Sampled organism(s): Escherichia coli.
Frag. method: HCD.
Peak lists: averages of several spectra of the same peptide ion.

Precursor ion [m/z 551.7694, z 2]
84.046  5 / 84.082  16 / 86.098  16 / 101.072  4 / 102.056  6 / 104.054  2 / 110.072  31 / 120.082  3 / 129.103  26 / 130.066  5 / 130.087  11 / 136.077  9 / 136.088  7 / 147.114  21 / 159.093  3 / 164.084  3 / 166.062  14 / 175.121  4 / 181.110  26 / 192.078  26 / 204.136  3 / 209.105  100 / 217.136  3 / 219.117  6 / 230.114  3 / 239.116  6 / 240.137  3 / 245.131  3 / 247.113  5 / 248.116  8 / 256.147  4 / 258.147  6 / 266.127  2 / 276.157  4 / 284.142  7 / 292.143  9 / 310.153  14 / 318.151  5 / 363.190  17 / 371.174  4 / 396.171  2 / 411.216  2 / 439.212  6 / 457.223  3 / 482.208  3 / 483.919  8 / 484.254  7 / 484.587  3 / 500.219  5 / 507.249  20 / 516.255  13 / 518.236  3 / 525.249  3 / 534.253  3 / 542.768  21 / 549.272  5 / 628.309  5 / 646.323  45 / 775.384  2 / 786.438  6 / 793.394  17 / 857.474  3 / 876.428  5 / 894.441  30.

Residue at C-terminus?
K, lysine.

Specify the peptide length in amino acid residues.
Residue count: 9.

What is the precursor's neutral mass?
1101.524 Da, found by subtracting 1.00728 from the m/z and multiplying the difference by 2.

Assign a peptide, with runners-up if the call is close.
{"AHTFPWSEK": "confident"}

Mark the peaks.
imm E-H2O (84.05) | imm K-NH3 (84.08) | imm E (102.06) | imm H (110.07) | imm F (120.08) | y1-H2O (129.10) | y1-NH3 (130.09) | y1 (147.11) | imm W (159.09) | a2 (181.11) | b2 (209.11) | int FP-CO (217.14) | int HT (239.12) | int FP (245.13) | int PW-CO (256.15) | y2-H2O (258.15) | y2 (276.16) | int PW (284.14) | b3-H2O (292.14) | b3 (310.15) | y3 (363.19) | int PWS (371.17) | b4-H2O (439.21) | b4 (457.22) | int PWSE (500.22) | y8-H2O^2+ (507.25) | y8^2+ (516.26) | int FPWS (518.24) | prec-H2O^2+ (542.77) | y4 (549.27) | y5-H2O (628.31) | y5 (646.32) | y6-H2O (775.38) | y6 (793.39) | y7-H2O (876.43) | y7 (894.44)

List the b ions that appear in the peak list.
b2, b3 and b4.